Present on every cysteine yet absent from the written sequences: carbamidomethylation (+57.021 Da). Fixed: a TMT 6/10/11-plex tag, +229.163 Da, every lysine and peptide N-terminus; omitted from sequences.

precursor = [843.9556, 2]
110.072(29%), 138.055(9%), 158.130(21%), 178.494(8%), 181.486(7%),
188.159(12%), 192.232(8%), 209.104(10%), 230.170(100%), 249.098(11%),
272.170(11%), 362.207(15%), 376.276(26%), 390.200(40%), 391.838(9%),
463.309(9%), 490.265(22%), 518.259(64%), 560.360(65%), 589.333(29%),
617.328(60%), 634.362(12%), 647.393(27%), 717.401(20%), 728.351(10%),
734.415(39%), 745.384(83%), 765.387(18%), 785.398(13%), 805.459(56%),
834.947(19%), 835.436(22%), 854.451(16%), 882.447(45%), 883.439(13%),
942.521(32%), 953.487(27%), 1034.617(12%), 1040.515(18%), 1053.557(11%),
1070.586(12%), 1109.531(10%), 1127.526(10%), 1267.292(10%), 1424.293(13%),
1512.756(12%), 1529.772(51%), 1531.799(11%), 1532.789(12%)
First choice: CQVQHASSPSK, probability 0.99
PTMs: only the fixed ones; Formula: C65[13C]8H121N19[15N]2O22S; Mass error: +2.5 ppm; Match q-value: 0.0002; Neutral mass: 1685.897 Da; Order taken from the database: none
Peak identities: H immonium = 110.072 | HA internal = 209.104 | cleaved tag = 230.170 | a1 = 362.207 | y1 = 376.276 | b1 = 390.200 | y2 = 463.309 | a2 = 490.265 | b2 = 518.259 | y3 = 560.360 | a3 = 589.333 | b3 = 617.328 | y4 = 647.393 | y5-NH3 = 717.401 | b4-NH3 = 728.351 | y5 = 734.415 | b4 = 745.384 | y6 = 805.459 | parent-H2O²⁺ = 834.947 | parent-NH3²⁺ = 835.436 | a5 = 854.451 | b5 = 882.447 | y7 = 942.521 | b6 = 953.487 | b7 = 1040.515 | y8-NH3 = 1053.557 | y8 = 1070.586 | b8-H2O = 1109.531

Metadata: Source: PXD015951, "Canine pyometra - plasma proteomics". The sample under study is from Canis lupus familiaris. Lithium-heparin plasma; BCA, reduction (DTT), alkylation (IAA), acetone precipitation, trypsin digestion; TMT sixplex labelling with pooled internal standard at 126; nanoLC C18 50 cm, 120 min gradient; Q Exactive Plus DDA Top8 positive mode, HCD. The sample: material: blood plasma. Digestion of the proteins employed trypsin. MS used: Q Exactive Plus.